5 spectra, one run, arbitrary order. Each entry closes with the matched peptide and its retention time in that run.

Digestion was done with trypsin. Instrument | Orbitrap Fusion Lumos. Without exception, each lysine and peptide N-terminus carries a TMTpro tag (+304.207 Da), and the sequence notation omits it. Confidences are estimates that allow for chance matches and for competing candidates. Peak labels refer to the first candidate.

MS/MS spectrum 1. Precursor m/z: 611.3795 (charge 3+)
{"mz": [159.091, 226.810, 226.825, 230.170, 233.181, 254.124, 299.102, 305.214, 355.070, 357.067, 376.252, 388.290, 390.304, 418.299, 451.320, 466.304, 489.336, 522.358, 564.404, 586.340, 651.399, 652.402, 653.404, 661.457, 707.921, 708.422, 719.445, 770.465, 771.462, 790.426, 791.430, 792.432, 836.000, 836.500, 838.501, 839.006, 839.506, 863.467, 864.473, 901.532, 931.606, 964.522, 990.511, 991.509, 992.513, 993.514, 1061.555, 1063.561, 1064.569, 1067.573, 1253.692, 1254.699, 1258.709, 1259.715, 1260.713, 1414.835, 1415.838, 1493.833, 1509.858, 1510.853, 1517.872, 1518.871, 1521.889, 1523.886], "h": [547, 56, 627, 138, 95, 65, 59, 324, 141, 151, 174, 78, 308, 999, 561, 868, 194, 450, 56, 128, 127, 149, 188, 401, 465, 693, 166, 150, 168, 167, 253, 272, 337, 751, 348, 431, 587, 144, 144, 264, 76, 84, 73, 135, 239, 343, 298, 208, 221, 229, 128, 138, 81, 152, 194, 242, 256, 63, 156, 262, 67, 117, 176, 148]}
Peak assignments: 451.32 = y1+ +K; 564.40 = y2+ +L; 661.46 = y3+ +P; 931.61 = y5+ +NR; 466.30 = y5++; 1414.84 = y10+; 707.92 = y10++; 418.30 = b1+ +L; 901.53 = b6+; 586.34 = b8++ +NR; 390.30 = a1+; 305.21 = intact tag; 708.42 = y10++ 13C; 1415.84 = y10+ 13C
Top candidate: LPSALDNRPLK
Reliability: 0.98
RT: 63.2 min

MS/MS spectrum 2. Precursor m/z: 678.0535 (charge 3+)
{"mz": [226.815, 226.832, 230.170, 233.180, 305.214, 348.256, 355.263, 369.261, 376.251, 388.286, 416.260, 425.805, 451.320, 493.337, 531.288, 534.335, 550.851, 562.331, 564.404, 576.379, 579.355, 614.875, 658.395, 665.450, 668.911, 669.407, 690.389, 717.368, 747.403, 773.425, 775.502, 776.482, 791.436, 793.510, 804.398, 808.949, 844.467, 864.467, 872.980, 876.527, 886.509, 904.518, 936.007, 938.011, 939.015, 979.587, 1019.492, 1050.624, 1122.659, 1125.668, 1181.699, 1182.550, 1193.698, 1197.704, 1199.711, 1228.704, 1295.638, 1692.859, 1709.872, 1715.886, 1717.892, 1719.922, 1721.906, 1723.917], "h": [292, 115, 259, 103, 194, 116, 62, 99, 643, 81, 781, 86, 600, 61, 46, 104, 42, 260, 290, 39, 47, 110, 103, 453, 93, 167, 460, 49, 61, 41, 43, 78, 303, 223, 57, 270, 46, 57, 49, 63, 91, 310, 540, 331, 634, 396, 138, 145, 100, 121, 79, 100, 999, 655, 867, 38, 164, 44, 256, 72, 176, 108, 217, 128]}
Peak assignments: 416.26 = y4+; 531.29 = y5+ +D; 717.37 = y6+ +W; 804.40 = y7+ +S; 1019.49 = y9+ +SQ; 1182.55 = y10+ +Y; 1295.64 = y11+ +L; 369.26 = b1++ +K; 425.81 = b2++ +L; 550.85 = b4++ +YS; 614.88 = b5++ +Q; 658.40 = b6++ +S; 808.95 = b8++ +WD; 844.47 = b9++ +A; 872.98 = b10++ +G; 864.47 = b10-NH3++; 305.21 = intact tag
Top candidate: KLYSQSWDAGLR
Reliability: 0.99
RT: 63.9 min

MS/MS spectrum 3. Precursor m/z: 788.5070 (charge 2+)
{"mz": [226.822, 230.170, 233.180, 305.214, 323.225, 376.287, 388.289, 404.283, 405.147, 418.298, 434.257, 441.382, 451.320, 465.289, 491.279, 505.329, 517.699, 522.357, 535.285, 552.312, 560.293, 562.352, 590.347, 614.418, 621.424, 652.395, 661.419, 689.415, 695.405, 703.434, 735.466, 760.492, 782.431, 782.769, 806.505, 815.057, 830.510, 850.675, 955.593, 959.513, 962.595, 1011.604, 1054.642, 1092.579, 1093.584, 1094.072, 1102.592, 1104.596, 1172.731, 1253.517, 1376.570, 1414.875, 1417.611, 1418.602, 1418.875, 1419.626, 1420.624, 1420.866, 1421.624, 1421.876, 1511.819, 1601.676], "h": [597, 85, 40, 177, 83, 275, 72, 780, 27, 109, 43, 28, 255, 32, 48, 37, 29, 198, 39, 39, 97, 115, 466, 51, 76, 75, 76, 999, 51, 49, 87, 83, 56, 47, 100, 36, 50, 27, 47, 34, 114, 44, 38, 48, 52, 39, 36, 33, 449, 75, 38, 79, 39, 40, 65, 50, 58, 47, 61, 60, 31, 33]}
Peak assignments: 451.32 = y1+ +K; 522.36 = y2+ +A; 621.42 = y3+ +V; 735.47 = y4+ +N; 806.51 = y5+ +A; 962.60 = y7+ +GV; 1172.73 = y9+ +PI; 404.28 = b1+ +V; 614.42 = b3+ +PI; 955.59 = b7+; 505.33 = y2-NH3+; 376.29 = a1+; 552.31 = int PIGVAN; 305.21 = intact tag
Top candidate: VPIGVANVAK
Reliability: 0.99
RT: 68.4 min

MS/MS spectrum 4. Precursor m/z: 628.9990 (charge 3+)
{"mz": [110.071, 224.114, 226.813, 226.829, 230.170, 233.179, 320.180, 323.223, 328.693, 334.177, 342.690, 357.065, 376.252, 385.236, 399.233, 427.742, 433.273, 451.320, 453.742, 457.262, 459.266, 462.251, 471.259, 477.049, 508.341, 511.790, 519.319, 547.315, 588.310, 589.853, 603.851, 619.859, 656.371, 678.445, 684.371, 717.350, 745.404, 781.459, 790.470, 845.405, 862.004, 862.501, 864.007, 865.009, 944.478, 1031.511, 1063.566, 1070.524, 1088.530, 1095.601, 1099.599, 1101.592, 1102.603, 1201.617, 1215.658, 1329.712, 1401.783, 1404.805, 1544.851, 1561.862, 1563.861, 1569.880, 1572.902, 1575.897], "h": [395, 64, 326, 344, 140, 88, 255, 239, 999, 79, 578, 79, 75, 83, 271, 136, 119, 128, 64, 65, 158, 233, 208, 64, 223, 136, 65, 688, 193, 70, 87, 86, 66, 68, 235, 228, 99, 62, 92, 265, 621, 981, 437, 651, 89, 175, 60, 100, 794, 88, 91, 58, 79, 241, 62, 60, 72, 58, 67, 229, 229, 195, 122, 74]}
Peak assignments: 459.27 = y4+; 588.31 = y5+ +E; 717.35 = y6+ +E; 845.41 = y7+ +Q; 944.48 = y8+ +V; 1031.51 = y9+ +S; 1088.53 = y10+ +G; 1201.62 = y11+ +L; 433.27 = b1+ +Q; 547.32 = b2+ +N; 684.37 = b3+ +H; 342.69 = b3++; 399.23 = b4++ +L; 427.74 = b5++ +G; 471.26 = b6++ +S; 1070.52 = y10-H2O+; 334.18 = b3-NH3++; 462.25 = b6-H2O++; 511.79 = b7-H2O++; 519.32 = a2+; 656.37 = a3+; 110.07 = imm H
Top candidate: QNHLGSVQEEGNLR
Reliability: 0.99
RT: 39.3 min

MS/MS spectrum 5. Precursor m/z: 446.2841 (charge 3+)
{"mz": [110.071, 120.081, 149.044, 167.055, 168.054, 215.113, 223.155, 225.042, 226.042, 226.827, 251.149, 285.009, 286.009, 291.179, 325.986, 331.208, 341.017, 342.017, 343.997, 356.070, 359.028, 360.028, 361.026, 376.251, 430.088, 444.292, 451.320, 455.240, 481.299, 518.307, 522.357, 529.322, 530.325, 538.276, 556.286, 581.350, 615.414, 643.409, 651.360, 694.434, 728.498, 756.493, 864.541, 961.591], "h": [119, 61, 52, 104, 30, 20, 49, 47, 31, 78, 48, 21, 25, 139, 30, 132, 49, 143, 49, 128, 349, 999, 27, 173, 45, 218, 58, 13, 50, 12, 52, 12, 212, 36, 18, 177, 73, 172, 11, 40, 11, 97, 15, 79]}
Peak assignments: 331.21 = y3+ +VGR; 444.29 = y4+ +I; 581.35 = y5+ +H; 291.18 = y5++; 694.43 = y6+ +L; 864.54 = y8+ +GL; 961.59 = y9+ +P; 481.30 = y9++; 376.25 = b1+ +A; 530.33 = b3+ +PG; 643.41 = b4+ +L; 756.49 = b5+ +L; 215.11 = y2-NH3+; 615.41 = a4+; 728.50 = a5+; 518.31 = int PGLLH; 110.07 = imm H
Top candidate: APGLLHIVGR
Reliability: 0.99
RT: 65.2 min